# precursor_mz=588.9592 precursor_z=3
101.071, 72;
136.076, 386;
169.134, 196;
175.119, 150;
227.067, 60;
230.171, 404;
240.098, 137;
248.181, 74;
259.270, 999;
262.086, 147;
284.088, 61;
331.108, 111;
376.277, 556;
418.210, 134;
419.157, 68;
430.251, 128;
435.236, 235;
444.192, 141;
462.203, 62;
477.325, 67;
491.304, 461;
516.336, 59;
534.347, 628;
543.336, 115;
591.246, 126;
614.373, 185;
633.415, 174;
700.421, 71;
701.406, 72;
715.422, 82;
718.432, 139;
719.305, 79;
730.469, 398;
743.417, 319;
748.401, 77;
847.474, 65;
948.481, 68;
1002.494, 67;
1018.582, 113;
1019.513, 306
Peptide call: NM(ox)SIEQQAEQVDK(tmt) - 0.99
Modifications: oxidation on M2 and a TMT 6/10/11-plex tag on K13
Elemental formula: C69[13C]4H122N19[15N]O28S
Precursor mass error: -0.3 ppm
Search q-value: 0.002
Organism: Bacillus subtilis
Neutral mass: 1763.856 Da
Residues whose order the peaks leave open: N1-M2, S3-I4, Q7-A8, Q10-V11
Fragment assignments:
376.28: y1
491.30: y2
230.17: cleaved tag
262.09: b2
444.19: b4-H2O
718.43: y4
591.25: b5
331.11: b3-H2O
719.31: b6
101.07: Imm-Q
701.41: y4-NH3
700.42: y4-H2O
847.47: y5
462.20: b4

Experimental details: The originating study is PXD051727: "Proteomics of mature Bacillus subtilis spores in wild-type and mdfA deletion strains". Organism of origin: Bacillus subtilis PY79. Conditions of this sample: strain: PY79; material: mature spores; extract: high pH reversed-phase peptide fraction; fraction: 1. Peptides were produced with trypsin as the protease. The peptides were measured on Orbitrap Fusion.